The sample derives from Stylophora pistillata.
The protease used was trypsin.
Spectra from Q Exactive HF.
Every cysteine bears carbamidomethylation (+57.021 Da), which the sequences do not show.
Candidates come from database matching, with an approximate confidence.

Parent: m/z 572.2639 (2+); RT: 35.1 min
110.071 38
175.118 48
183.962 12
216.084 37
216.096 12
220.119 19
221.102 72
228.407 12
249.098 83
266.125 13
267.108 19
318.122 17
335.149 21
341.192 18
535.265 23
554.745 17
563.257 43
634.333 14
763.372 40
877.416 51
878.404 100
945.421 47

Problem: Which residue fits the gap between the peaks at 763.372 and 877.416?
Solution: Observed difference: 114.044. Matching residue: asparagine (N). Residue mass: 114.043.

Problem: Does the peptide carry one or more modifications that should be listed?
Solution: Negative.

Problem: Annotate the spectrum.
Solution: 110.071: imm. H | 175.118: y(1) | 249.098: b(2)-H2O | 267.108: b(2) | 318.122: y(2)-NH3 | 335.149: y(2) | 535.265: y(4) | 563.257: precursor-H2O++ | 634.333: y(5) | 763.372: y(6) | 877.416: y(7)

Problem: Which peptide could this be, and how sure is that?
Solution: EHNEVSICR [confident, 99%]

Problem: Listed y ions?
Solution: y1, y2, y4, y5, y6 and y7.

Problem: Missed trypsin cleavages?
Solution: Zero missed sites.

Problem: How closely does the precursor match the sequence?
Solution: Expected m/z 572.2642; deviation -0.5 ppm.

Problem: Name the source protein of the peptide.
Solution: Mucin-4 (MUC4, A0A2B4RR96), residues 2153 to 2161.